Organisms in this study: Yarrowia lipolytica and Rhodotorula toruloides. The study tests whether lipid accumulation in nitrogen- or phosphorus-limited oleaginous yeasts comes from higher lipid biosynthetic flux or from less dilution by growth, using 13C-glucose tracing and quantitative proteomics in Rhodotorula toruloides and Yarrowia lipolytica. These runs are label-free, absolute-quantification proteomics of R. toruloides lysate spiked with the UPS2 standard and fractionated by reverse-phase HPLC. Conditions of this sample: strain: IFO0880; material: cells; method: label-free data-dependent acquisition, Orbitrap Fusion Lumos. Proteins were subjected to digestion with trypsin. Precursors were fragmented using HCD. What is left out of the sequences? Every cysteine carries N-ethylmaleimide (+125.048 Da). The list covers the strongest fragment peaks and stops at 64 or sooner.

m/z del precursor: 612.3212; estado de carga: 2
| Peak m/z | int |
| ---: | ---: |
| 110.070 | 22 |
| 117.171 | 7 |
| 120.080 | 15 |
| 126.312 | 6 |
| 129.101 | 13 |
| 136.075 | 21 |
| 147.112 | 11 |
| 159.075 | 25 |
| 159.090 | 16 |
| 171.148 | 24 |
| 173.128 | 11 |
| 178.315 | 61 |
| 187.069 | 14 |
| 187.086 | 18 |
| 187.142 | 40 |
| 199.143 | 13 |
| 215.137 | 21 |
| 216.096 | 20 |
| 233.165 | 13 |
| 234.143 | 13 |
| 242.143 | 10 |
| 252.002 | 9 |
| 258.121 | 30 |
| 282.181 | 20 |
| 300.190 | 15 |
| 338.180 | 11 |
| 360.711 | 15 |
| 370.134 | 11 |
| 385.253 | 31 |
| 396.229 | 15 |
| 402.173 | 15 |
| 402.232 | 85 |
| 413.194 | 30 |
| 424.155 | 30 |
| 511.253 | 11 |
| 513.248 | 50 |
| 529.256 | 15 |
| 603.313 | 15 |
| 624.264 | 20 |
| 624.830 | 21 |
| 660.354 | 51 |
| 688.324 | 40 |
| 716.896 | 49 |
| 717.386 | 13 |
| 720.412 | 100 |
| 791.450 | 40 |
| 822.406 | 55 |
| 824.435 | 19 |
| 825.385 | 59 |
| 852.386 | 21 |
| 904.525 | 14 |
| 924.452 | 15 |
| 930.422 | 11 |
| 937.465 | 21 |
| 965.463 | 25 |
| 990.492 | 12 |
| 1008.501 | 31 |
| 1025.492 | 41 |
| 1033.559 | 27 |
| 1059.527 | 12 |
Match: VVTVHGNDPASK
Estimated probability: 0.99
Theoretical neutral mass: 1222.6306 Da; Backbone bonds with an ion: 7 of 11; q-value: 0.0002; Termini: one end was not made by the enzyme; Order not fixed by the main ion series: G6-D8, P9-A10
Annotation:
110.070  H immonium
129.101  y1-H2O
147.112  y1
171.148  a2
199.143  b2
234.143  y2
282.181  b3-H2O
300.190  b3
338.180  internal TVH
402.232  y4
413.194  y8^2
424.155  internal HGND
513.248  y10^2
603.313  precursor-H2O^2
688.324  y7
822.406  b8
825.385  y8
924.452  y9
990.492  b10
1025.492  y10